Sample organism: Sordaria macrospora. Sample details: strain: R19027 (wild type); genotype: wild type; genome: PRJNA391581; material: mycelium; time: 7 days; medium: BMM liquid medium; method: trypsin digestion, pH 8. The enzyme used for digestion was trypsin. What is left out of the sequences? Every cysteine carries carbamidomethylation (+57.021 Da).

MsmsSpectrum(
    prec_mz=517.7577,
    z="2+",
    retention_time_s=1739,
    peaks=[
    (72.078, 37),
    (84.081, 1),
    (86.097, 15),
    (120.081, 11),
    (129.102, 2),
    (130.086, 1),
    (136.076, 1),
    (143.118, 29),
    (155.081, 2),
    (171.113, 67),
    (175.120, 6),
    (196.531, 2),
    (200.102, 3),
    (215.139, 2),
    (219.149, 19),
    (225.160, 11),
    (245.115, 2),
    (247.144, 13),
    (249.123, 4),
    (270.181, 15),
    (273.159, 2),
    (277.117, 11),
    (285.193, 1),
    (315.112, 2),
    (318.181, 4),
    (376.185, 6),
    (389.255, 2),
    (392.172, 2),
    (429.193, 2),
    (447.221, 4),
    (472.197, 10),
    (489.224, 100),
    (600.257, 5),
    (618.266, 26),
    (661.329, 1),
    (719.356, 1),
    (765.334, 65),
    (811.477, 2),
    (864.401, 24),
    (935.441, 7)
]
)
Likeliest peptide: VAVFEPGCR, 99%
Modified residues: only the fixed ones
Chemical formula: C45H71N13O13S
Theoretical neutral mass: 1033.5015 Da
Intensity explained: 83%
Bonds covered: 7 of 8
Protein match: Isocitrate dehydrogenase [NAD] subunit 1, mitochondrial (SMACR_01458, A0A8S8ZN47)
Specificity: one end was not made by the enzyme
Order not fixed by the main ion series: G7-C8
Peak labels:
489.224  y4
171.113  b2
765.334  y6
143.118  a2
618.266  y5
864.401  y7
219.149  VF-CO internal
270.181  b3
247.144  VF internal
120.081  immonium F
277.117  FE internal
472.197  y4-NH3
935.441  y8
376.185  VFE internal
175.120  y1
600.257  y5-H2O
447.221  AVFE internal
318.181  AVF internal
249.123  FE-CO internal
392.172  y3
245.115  y4++
315.112  PGC internal
155.081  PG internal